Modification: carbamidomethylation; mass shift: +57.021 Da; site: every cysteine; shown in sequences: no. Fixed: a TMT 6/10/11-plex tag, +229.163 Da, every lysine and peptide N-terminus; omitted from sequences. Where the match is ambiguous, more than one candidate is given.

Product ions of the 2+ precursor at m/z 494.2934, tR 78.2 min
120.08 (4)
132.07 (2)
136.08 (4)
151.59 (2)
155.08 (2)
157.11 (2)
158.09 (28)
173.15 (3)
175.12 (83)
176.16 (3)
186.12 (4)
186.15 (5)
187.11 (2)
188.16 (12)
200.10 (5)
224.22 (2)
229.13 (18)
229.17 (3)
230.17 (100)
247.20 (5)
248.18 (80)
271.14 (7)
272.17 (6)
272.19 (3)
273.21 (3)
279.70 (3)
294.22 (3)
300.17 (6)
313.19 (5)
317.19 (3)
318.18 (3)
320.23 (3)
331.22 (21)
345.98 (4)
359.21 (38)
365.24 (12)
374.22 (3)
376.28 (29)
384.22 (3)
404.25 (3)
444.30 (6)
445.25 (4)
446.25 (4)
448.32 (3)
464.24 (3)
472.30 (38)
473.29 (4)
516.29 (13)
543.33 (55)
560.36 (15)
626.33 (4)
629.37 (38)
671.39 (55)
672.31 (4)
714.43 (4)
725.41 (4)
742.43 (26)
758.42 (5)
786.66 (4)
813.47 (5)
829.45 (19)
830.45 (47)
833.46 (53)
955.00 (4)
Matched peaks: 175.12: y(1) +R, 317.19: y(3) +AA, 445.25: y(4) +Q, 516.29: y(5) +A, 629.37: y(6) +L, 359.21: b(1) +E, 472.30: b(2) +L, 543.33: b(3) +A, 671.39: b(4) +Q, 742.43: b(5) +A, 813.47: b(6) +A, 157.11: y(1)-H2O, 158.09: y(1)-NH3, 229.13: y(2)-NH3, 300.17: y(3)-NH3, 725.41: b(5)-NH3, 331.22: a(1), 444.30: a(2), 200.10: internal AQ, 271.14: internal AQA, 313.19: internal LAQ, 384.22: internal LAQA, 230.17: whole tag
Potential peptides: {"ELAQAAR": "confident"}
Mods: only the fixed ones; Calculated mass: 986.5712 Da; Intensity explained: 60%; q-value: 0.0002; From protein: Ubinuclein-1 (UBN1, Q9NPG3); Protein's organism: Homo sapiens; Measured neutral mass: 986.572 Da

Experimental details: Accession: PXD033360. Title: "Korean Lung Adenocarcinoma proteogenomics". Organism of origin: Homo sapiens. The sample: material: lung tissue; clinical group: never-smoker lung adenocarcinoma without EGFR or ALK alteration; extract: tryptic peptides, high-pH reversed-phase fraction, global proteome; fraction: 4. Digest: trypsin. Instrument: Q Exactive (fragmentation by HCD).